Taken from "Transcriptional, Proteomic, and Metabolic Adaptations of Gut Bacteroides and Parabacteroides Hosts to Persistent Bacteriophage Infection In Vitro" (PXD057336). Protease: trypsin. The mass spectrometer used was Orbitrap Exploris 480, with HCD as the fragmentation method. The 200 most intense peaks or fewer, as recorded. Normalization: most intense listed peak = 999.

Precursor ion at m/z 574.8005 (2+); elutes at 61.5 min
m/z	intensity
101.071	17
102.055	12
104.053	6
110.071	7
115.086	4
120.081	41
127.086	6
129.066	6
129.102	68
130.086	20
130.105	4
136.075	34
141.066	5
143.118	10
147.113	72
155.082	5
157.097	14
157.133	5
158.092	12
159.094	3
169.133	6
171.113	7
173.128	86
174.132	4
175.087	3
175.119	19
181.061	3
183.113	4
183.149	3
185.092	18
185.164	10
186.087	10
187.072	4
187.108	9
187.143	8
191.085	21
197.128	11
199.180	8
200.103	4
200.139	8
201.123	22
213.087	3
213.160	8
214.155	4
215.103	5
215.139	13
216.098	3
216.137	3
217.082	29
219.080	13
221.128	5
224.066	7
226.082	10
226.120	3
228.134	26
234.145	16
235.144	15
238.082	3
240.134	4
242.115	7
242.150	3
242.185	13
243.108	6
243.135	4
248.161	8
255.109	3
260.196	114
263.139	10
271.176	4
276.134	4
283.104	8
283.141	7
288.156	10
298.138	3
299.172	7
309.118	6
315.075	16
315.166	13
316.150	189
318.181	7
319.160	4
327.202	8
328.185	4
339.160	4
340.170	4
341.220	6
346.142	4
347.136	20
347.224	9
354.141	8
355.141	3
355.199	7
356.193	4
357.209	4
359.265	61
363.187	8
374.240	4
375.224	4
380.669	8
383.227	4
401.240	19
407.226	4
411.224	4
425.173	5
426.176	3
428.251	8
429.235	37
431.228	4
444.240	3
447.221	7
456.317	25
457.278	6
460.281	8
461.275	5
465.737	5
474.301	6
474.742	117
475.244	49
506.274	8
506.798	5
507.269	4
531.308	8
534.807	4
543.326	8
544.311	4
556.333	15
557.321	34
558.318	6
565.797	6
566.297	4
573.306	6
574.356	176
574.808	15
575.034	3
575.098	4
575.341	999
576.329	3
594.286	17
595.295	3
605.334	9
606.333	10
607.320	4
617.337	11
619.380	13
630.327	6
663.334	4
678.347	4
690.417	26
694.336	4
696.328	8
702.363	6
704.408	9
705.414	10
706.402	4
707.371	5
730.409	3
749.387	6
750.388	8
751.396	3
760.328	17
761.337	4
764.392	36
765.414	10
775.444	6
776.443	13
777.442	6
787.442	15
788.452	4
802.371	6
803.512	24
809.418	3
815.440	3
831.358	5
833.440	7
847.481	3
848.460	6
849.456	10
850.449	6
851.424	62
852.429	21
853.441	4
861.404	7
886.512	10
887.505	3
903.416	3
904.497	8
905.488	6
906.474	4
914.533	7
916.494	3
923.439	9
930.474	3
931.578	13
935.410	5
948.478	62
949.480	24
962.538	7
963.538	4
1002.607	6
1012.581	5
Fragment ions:
ion	m/z
y1 +K	147.113
y3 +GD	319.160
y4 +Q	447.221
y5 +F	594.286
y6 +I	707.371
y7 +G	764.392
y8 +S	851.424
y9 +P	948.478
y9++	474.742
b2 +SI	201.123
y1-H2O	129.102
y1-NH3	130.086
y9-H2O	930.474
y9-H2O++	465.737
b2-H2O	183.113
a2	173.128
p-H2O++	565.797
int(PSG)	242.115
int(GIF)	318.181
int(IPSG)	355.199
int(PSGIFQ)	630.327
Q immonium	101.071
F immonium	120.081
y1-H2O iso1	130.105
a2 iso1	174.132
y9++ iso1	475.244
p-H2O++ iso1	566.297
y5 iso1	595.295
y8 iso1	852.429
y9 iso1	949.480
Peptide: SIPSGIFQGDK, high
PTMs: none
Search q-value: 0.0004
Probably mixed in: M(+15.99)AQIAYPVIK, charge 2, m/z 575.32; its peaks: b2 219.080, y2 260.196, b3 347.136, y3 359.265, y4 456.317, y5 619.380, y6 690.417